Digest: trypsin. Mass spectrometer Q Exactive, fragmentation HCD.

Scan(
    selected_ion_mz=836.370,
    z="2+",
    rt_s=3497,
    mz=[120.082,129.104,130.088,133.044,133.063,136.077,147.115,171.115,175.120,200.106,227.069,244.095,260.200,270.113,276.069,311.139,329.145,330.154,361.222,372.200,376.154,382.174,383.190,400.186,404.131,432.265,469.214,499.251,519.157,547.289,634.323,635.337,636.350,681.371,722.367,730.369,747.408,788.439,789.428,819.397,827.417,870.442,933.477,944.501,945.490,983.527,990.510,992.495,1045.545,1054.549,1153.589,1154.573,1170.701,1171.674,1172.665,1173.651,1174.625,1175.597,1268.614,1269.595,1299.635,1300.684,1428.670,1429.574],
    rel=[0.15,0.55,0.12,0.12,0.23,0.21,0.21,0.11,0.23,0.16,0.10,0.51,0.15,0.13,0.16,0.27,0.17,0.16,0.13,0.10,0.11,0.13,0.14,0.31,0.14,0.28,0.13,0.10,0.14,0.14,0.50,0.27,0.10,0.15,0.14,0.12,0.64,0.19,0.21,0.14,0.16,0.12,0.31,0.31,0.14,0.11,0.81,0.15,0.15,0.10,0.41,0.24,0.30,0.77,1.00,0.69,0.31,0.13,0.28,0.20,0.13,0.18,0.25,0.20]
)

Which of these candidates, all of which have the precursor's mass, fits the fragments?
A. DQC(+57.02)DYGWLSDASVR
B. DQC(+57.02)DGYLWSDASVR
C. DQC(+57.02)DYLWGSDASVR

A fits best.

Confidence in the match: confident, 99%
Peak assignments:
  175.120 y1
  361.222 y3
  432.265 y4
  547.289 y5
  634.323 y6
  747.408 y7
  933.477 y8
  990.510 y9
  1153.589 y10
  1268.614 y11
  244.095 b2
  404.131 b3
  519.157 b4
  730.369 y7-NH3
  227.069 b2-NH3
  133.044 immonium C(cam)
  136.077 immonium Y